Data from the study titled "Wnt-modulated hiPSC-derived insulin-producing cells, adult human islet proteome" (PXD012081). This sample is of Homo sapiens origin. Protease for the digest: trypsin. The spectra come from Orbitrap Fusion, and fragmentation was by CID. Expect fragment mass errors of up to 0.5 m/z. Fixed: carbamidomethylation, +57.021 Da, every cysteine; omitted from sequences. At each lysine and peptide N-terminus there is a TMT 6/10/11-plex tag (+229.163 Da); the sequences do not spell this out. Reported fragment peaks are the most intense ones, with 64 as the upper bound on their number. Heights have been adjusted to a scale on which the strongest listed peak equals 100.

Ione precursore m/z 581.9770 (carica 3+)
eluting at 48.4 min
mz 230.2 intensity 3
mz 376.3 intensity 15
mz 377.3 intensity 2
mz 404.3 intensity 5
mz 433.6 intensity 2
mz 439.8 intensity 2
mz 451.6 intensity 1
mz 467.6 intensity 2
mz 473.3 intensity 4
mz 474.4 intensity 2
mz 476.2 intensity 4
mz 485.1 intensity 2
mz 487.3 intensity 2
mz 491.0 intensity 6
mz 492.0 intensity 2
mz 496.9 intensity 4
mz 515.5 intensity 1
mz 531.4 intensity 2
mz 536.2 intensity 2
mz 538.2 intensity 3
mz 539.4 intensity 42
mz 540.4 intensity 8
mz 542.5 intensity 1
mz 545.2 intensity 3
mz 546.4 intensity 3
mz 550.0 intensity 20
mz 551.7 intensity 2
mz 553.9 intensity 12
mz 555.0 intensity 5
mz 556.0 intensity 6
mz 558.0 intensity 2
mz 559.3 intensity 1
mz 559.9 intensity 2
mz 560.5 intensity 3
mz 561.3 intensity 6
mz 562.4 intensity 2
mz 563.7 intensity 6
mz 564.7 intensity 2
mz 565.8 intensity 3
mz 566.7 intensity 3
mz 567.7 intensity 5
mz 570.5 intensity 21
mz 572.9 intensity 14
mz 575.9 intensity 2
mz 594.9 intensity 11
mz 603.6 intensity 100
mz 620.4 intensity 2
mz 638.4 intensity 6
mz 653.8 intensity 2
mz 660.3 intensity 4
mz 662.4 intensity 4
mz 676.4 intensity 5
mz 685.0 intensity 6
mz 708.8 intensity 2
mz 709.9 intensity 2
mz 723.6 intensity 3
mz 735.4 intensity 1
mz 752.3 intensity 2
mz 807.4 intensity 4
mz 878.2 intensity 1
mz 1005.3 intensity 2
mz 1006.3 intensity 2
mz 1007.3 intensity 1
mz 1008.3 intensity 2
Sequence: EAMVM[+15.9949]ANNVYK
Match probability: 90%
Also possible: EAM[+15.9949]VMANNVYK [10%]
Molecular formula: C70[13C]8H128N16[15N]2O22S2 | Matched intensity: 51% | Bond coverage: 6 of 10 | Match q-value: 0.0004 | Organism: Homo sapiens | Neutral mass: 1742.909 Da
Explained peaks, assuming the first:
376.3: y1
377.3: y1 iso1
404.3: b5(2+)
496.9: b7(2+)
539.4: y2
540.4: y2 iso1
553.9: b8(2+)
561.3: b3
562.4: b3 iso1
603.6: b9(2+)
638.4: y3
807.4: b5